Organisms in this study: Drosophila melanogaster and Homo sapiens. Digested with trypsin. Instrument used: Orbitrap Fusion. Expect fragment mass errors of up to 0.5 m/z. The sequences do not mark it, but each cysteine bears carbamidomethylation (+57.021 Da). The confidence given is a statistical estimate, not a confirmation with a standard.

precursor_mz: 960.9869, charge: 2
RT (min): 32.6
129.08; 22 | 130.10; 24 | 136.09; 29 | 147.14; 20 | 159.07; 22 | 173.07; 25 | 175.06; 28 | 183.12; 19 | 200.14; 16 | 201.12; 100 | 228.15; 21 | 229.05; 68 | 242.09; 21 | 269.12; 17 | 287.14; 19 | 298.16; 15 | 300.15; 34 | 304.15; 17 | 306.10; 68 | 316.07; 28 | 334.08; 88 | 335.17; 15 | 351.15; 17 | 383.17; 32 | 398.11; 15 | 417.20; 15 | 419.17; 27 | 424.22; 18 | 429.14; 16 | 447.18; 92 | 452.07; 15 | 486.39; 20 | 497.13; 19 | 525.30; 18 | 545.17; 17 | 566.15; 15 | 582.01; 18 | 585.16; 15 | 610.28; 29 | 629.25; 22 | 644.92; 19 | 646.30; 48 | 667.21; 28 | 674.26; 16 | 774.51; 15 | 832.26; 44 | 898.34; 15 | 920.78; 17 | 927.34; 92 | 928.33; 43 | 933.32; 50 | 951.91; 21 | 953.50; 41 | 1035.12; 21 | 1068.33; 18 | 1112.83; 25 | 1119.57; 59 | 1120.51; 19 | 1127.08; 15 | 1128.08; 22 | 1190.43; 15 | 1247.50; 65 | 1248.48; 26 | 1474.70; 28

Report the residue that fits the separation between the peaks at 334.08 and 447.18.
The gap comes to 113.10. The residue that fits is leucine or isoleucine (L/I), residue mass 113.08.

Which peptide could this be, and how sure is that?
M[+15.9949]WIGGLGAWTSVTQLER
Probability: 99%
Could also be: -

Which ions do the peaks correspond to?
m/z 159.07: immonium W
m/z 175.06: y1
m/z 287.14: y2-17
m/z 304.15: y2
m/z 306.10: a2
m/z 316.07: b2-18
m/z 334.08: b2
m/z 417.20: y3
m/z 419.17: a3
m/z 429.14: b3-18
m/z 447.18: b3
m/z 545.17: y4
m/z 629.25: y5-17
m/z 646.30: y5
m/z 674.26: b6
m/z 832.26: y7
m/z 933.32: y8
m/z 951.91: p-18^2+
m/z 1119.57: y9
m/z 1120.51: y9 iso1
m/z 1190.43: y10
m/z 1247.50: y11
m/z 1248.48: y11 iso1
m/z 1474.70: y14

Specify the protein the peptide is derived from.
RNA-binding protein spenito (nito, Q7KMJ6, Drosophila melanogaster), residues 397 to 413.

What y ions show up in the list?
y1, y2, y3, y4, y5, y7, y8, y9, y10, y11 and y14.

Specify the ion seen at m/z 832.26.
For m/z 832.26, the assignment is y7: the last 7 residues (SVTQLER), charge 1+.

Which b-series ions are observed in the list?
b2, b3 and b6.